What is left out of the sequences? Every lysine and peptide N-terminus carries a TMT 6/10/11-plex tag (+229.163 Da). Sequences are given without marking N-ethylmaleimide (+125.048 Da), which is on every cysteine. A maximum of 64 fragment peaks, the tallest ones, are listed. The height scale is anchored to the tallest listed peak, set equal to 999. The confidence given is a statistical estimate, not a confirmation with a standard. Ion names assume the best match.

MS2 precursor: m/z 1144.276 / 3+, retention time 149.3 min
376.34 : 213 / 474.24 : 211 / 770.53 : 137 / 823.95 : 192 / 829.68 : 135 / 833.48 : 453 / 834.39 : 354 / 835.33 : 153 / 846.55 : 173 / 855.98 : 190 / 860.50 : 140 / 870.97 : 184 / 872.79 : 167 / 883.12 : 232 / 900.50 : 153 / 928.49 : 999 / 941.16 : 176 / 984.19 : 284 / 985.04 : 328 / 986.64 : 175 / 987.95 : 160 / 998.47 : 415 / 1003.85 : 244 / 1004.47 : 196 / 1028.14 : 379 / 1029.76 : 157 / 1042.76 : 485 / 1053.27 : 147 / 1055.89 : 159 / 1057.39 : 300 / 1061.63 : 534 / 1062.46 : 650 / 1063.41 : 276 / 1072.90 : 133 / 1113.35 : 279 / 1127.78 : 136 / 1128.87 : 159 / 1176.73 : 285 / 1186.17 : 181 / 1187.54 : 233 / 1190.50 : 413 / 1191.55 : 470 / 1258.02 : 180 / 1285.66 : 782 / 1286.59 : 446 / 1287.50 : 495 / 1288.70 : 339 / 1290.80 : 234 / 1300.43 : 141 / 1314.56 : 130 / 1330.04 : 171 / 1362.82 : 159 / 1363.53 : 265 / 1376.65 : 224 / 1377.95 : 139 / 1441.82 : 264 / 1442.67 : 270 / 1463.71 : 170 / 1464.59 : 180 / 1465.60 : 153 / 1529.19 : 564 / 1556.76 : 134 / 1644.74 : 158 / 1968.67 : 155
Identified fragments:
* 928.49 = b16++
* 1285.66 = b10+
* 1062.46 = b19-H2O++
* 1061.63 = y7+
* 833.48 = y6+
* 1286.59 = b10+ isotope
* 998.47 = b7+
* 1190.50 = y8+
* 1028.14 = b18++
* 1176.73 = b21-H2O++
* 1442.67 = y25-H2O++
* 1441.82 = b12+
* 1290.80 = b22-H2O++
* 1376.65 = y10+
* 376.34 = y1+
* 1464.59 = y11+ isotope
* 986.64 = y16-H2O++
* 1463.71 = y11+
* 770.53 = b5+
Matches: {"VAEQLEVGMVGVNEGLISSVECPFGGVK": "90%"}
Modifications: only the fixed ones
Elemental formula: C146[13C]8H250N34[15N]2O47S2
Calculated monoisotopic mass: 3429.7930 Da
Matched intensity: 42%
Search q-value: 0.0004
Taxon: Mus musculus

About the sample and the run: Organism: Mus musculus. Cleavage enzyme: trypsin. The spectra come from LTQ Orbitrap Velos, and fragmentation was by CID. The fragment scans are low resolution (about ±0.5 m/z).